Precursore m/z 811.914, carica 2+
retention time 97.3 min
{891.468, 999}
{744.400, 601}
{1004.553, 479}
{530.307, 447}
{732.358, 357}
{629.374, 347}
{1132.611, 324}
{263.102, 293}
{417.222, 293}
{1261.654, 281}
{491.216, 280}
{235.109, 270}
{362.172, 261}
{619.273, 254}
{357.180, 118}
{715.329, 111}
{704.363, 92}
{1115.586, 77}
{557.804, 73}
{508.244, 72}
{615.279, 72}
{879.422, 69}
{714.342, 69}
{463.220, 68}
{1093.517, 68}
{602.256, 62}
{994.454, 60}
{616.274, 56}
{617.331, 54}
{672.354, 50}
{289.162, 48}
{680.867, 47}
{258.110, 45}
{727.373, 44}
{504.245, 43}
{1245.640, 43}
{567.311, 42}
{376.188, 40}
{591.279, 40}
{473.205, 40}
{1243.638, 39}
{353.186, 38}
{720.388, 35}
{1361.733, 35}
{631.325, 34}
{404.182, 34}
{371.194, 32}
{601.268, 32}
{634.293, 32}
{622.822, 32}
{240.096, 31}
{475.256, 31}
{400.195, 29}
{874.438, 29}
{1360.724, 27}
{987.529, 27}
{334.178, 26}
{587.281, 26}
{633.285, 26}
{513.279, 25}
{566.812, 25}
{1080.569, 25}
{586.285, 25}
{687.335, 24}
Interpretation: no reliable match
Precursor neutral mass: 1621.813 Da

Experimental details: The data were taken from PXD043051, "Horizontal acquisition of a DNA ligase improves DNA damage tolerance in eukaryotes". Sample source (organism): Adineta vaga. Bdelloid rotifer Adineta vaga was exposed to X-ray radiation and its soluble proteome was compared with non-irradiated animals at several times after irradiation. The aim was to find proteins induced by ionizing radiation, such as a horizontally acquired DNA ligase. Conditions of this sample: material: whole animal soluble protein extract. Protein digestion was performed with trypsin. Recorded on timsTOF Pro.